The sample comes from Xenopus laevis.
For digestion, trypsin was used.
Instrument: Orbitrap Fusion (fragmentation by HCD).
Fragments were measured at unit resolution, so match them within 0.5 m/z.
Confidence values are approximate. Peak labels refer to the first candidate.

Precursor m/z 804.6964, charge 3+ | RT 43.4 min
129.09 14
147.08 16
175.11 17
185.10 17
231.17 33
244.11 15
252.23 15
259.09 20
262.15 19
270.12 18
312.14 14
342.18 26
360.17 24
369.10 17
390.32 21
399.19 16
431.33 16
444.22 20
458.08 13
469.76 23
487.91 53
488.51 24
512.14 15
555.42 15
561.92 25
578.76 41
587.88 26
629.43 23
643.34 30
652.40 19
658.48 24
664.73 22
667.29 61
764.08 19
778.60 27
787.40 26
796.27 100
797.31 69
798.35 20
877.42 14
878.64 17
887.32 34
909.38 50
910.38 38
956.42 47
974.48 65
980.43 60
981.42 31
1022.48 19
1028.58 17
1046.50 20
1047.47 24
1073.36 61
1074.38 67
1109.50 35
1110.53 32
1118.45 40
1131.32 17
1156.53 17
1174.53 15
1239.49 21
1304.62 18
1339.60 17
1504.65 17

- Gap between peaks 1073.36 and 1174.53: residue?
  With a residue mass of 101.05, threonine (T) matches the gap of 101.17.

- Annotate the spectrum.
  129.09 a1 | 175.11 y1 | 259.09 y2-NH3 | 399.19 b3 | 444.22 b7^2 | 487.91 b8^2 | 555.42 y9^2 | 578.76 b10-H2O^2 | 587.88 b10^2 | 643.34 b11-H2O^2 | 652.40 b11^2 | 667.29 y5 | 796.27 y6 | 878.64 y15^2 | 887.32 b7 | 909.38 y7 | 910.38 y7 isotope | 956.42 b8-H2O | 974.48 b8 | 980.43 y8 | 981.42 y8 isotope | 1073.36 b9 | 1109.50 y9 | 1174.53 b10 | 1339.60 y11

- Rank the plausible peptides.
  REIEEDDSVTEEAIENYNTR, 99%

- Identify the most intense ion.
  Identity of m/z 796.27: y6 - the last 6 residues (ENYNTR), charge 1+.

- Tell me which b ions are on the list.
  b3, b7, b8, b9, b10 and b11.

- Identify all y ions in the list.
  y1, y5, y6, y7, y8, y9, y11 and y15.

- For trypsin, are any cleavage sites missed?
  The chain stayed uncut after R1, which makes 1.